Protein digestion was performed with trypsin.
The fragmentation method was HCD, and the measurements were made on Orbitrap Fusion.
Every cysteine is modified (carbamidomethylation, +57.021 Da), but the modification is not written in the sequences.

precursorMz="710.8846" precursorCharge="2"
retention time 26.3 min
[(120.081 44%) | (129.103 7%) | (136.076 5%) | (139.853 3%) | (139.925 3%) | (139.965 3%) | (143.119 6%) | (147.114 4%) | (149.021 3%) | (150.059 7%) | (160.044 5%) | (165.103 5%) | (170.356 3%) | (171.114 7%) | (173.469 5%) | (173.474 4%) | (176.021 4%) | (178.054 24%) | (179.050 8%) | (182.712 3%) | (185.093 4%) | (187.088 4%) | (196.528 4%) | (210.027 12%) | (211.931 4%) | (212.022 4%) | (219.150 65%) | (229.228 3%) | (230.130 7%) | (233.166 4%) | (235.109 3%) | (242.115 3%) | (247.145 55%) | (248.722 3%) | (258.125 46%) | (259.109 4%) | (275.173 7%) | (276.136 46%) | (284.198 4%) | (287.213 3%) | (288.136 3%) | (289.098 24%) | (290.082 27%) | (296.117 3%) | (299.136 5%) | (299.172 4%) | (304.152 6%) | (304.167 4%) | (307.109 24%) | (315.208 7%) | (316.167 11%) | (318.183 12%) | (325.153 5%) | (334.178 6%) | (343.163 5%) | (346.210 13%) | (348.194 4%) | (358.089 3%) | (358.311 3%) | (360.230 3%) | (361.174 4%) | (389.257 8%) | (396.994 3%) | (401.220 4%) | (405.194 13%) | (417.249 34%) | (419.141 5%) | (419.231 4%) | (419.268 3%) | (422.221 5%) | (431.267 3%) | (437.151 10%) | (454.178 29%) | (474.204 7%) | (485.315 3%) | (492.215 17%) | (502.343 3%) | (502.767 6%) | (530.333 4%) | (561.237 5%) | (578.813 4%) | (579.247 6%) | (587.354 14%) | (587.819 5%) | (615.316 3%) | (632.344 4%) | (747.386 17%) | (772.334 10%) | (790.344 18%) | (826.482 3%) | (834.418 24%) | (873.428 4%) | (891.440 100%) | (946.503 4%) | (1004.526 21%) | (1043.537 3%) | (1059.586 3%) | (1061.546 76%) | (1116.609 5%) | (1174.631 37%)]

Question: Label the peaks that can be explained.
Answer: 120.081 [immonium F], 129.103 [y_1-H2O], 143.119 [int IG-CO], 147.114 [y_1], 171.114 [int IG], 219.150 [a_2], 247.145 [b_2], 275.173 [y_3], 284.198 [int IGL], 346.210 [y_4], 360.230 [b_3], 389.257 [a_4], 417.249 [b_4], 502.343 [a_5], 502.767 [y_11^2], 530.333 [b_5], 578.813 [y_13-H2O^2], 587.354 [b_6], 587.819 [y_13^2], 747.386 [y_8], 834.418 [b_8], 873.428 [b_9-H2O], 891.440 [b_9], 1004.526 [b_10], 1043.537 [y_12-H2O], 1061.546 [y_12], 1174.631 [y_13]

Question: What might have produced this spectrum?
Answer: FVIGLGSCGIAAGAK [secure, 99%]